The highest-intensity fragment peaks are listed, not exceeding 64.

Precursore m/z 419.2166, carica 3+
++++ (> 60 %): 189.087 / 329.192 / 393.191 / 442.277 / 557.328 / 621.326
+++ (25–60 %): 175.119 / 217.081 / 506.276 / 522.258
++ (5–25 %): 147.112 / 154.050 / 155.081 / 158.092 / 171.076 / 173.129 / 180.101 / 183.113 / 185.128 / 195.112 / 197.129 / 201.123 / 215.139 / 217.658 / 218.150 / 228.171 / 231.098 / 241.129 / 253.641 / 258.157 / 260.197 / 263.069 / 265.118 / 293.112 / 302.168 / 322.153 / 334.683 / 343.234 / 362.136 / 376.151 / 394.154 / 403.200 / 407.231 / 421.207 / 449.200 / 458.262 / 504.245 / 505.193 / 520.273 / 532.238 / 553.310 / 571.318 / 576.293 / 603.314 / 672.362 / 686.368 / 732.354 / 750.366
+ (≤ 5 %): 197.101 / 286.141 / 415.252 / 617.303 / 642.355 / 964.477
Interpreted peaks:
175.119: y(1)
322.153: y(2)
393.191: y(3)
197.101: y(3) 2+
506.276: y(4)
253.641: y(4) 2+
228.171: b(2)
520.273: b(4)
621.326: b(5)
750.366: b(6)
158.092: y(1)-NH3
258.157: y(2)-CH4SO
329.192: y(3)-CH4SO
442.277: y(4)-CH4SO
571.318: y(5)-CH4SO
617.303: y(5)-H2O
672.362: y(6)-CH4SO
964.477: y(8)-CH4SO
603.314: b(5)-H2O
732.354: b(6)-H2O
403.200: KYE-H2O internal
421.207: KYE internal
522.258: KYET internal
ID: VKYETELAM(ox)R (almost certain, 99%)
Monoisotopic mass: 1254.6278 Da | Cleavages seen: 7 of 9 | Organism: Homo sapiens | Observed mass: 1254.628 Da | Order not fixed by the main ion series: V1-K2, Y3-E4

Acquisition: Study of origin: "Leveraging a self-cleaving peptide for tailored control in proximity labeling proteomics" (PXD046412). This sample is of Homo sapiens origin. The sample: material: cells; extract: streptavidin pull-down of biotinylated proteins. Proteolysis: trypsin. The instrument in this experiment was Q Exactive HF. Fragment peaks have been charge-reduced to 1+ wherever their charge could be determined.